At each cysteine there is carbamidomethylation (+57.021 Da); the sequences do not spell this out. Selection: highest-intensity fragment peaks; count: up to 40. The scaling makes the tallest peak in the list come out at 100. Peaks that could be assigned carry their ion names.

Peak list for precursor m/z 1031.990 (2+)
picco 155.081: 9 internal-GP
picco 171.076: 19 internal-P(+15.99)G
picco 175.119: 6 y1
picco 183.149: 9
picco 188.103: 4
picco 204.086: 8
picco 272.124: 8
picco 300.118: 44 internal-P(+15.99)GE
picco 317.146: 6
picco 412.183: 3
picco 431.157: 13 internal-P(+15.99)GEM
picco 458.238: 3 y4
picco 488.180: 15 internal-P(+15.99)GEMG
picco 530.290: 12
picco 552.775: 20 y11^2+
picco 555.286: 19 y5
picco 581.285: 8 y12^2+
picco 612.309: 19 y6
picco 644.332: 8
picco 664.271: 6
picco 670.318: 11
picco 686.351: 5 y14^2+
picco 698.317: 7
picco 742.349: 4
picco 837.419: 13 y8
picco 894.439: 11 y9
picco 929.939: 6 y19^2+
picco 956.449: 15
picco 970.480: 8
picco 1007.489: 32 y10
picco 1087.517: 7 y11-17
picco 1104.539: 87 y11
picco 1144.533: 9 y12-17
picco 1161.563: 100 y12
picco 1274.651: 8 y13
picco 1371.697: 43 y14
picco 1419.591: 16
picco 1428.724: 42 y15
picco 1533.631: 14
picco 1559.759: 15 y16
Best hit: GFP(+15.99)GEMGPIGPP(+15.99)GPQGPPGER (70%)

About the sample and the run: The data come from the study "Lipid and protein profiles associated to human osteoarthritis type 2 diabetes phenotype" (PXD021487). The analysed material came from Homo sapiens. The digest was prepared with trypsin. Spectra were recorded on Q Exactive using HCD fragmentation.